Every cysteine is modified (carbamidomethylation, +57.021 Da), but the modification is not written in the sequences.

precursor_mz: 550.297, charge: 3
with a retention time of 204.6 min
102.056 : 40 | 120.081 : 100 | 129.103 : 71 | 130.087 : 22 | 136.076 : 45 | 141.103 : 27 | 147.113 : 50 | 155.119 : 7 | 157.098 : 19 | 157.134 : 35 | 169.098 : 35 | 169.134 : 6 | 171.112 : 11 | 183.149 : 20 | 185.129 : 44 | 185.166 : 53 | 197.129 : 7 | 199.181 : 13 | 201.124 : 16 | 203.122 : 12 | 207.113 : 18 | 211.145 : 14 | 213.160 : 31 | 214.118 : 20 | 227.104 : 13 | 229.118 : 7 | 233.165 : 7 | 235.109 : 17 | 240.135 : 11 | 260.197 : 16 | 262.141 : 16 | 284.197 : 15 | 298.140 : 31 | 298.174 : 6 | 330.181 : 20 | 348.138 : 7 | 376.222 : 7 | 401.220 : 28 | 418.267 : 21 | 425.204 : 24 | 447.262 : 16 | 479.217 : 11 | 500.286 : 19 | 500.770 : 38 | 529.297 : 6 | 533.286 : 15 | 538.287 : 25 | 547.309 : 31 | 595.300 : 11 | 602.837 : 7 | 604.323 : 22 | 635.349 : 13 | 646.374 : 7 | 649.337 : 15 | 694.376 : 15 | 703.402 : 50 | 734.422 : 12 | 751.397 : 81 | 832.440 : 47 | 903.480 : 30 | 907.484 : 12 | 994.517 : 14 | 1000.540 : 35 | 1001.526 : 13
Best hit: IAVMSFPAEGVESALK, almost certain
PTMs: none
Explained intensity: 48%
Bond coverage: 11 of 15
Source protein: Cyclin-G-associated kinase (GAK, O14976)
Residues: 417-432
Protein's organism: Homo sapiens
Peak annotations: F immonium at 120.081; y1-H2O at 129.103; y7 at 703.402; y1 at 147.113; y8 at 832.440; b2 at 185.129; E immonium at 102.056; y10++ at 500.770; y10 at 1000.540; a2 at 157.134; internal PAE at 298.140; y5 at 547.309; y9 at 903.480; y1-NH3 at 130.087; y4 at 418.267; y2 at 260.197; y4-NH3++ at 201.124; b6 at 649.337; b3 at 284.197; y6 at 646.374; y5-H2O at 529.297
Apparently also in the isolation window: LVYAPLSGVGGVLYDK, 3+, precursor 550.98. Ions: b2 at 213.160; y2 at 262.141; b3 at 376.222; y3 at 425.204; b4 at 447.262; y4 at 538.287; y6 at 694.376; y7 at 751.397; y9 at 907.484; y10 at 994.517

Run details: The sample was sourced from Homo sapiens. Conditions of this sample: material: cell line; strain: IGROV1. Peptides were generated by digestion with trypsin. Fragmented by HCD.